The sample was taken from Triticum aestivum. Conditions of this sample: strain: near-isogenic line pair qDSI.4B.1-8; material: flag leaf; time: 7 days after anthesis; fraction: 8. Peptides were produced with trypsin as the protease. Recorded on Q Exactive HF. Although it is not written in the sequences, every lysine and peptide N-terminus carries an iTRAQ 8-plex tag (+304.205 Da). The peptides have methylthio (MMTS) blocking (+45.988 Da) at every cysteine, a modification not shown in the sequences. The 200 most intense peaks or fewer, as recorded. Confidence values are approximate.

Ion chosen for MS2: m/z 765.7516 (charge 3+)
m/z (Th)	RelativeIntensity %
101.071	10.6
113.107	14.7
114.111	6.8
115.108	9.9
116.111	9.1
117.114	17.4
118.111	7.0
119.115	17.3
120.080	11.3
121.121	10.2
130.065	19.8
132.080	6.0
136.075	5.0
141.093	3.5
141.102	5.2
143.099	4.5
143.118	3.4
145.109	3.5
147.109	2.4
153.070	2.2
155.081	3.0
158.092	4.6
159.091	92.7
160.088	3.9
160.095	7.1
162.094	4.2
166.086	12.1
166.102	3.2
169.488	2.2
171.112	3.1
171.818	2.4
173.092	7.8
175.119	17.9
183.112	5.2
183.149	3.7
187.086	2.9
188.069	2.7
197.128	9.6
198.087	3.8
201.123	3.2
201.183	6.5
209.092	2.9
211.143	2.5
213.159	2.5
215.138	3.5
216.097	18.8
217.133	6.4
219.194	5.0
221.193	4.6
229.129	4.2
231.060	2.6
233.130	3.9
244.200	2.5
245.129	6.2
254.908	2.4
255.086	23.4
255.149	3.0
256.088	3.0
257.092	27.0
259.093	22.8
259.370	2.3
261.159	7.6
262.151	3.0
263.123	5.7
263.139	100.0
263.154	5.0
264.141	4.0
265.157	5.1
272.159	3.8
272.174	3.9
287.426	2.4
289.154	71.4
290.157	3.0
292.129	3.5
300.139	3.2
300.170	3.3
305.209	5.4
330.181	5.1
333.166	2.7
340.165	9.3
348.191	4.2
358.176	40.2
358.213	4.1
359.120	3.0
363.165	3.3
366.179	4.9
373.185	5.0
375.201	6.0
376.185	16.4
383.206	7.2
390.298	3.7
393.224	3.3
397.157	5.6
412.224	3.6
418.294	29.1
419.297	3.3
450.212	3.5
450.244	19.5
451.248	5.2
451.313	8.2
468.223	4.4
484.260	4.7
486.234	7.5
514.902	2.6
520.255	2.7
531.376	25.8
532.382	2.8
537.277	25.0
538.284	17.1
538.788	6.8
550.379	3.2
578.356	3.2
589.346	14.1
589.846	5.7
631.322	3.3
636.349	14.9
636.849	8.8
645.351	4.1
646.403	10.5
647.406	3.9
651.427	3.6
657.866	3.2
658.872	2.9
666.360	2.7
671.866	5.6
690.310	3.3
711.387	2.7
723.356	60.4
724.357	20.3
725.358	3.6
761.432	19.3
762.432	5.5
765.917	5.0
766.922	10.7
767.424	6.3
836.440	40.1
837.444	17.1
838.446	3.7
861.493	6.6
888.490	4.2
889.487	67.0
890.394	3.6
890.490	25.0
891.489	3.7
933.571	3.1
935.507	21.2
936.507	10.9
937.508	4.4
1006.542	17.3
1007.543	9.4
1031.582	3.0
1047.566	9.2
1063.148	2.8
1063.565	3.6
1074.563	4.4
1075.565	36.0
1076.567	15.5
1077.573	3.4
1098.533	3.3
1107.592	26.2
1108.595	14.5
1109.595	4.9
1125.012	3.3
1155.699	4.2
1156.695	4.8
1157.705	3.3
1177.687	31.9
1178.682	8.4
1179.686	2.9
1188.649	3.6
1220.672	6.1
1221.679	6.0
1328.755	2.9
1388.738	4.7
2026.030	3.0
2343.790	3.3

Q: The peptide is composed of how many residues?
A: 17 residues in total.

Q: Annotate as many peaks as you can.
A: 175.12 y1 | 393.22 y3 | 450.24 y4 | 537.28 y5 | 723.36 y6 | 836.44 y7 | 935.51 y8 | 1006.54 y9 | 1107.59 y10 | 1220.67 y11 | 418.29 b1 | 531.38 b2 | 646.40 b3 | 761.43 b4 | 889.49 b5 | 1075.57 b6 | 1188.65 b7 | 158.09 y1-NH3 | 229.13 y2-NH3 | 520.26 y5-NH3 | 1388.74 y12-H2O | 390.30 a1 | 861.49 a5 | 143.12 internal AV-CO | 155.08 internal TA-H2O | 171.11 internal AV | 173.09 internal TA | 197.13 internal LT-H2O | 213.16 internal VL | 215.14 internal LT | 231.06 internal N(deam)D | 272.16 internal TAV | 272.17 internal WL-CO | 292.13 internal SGF | 300.17 internal WL | 359.12 internal N(deam)DQ | 363.17 internal SGFA | 101.07 imm Q | 159.09 imm W | 305.21 tag ion | 113.11 reporter ion | 114.11 reporter ion | 115.11 reporter ion | 116.11 reporter ion | 117.11 reporter ion | 118.11 reporter ion | 119.12 reporter ion | 121.12 reporter ion | 160.10 imm W isotope | 419.30 b1 isotope | 451.25 y4 isotope | 532.38 b2 isotope | 538.28 y5 isotope | 647.41 b3 isotope | 724.36 y6 isotope | 725.36 y6 2nd isotope | 762.43 b4 isotope | 837.44 y7 isotope | 838.45 y7 2nd isotope | 890.49 b5 isotope | 891.49 b5 2nd isotope | 936.51 y8 isotope | 937.51 y8 2nd isotope | 1007.54 y9 isotope | 1076.57 b6 isotope | 1077.57 b6 2nd isotope | 1108.60 y10 isotope | 1109.60 y10 2nd isotope | 1221.68 y11 isotope

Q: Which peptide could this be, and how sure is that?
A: LLN(deam)DQWLTAVLWSGFAR (99%)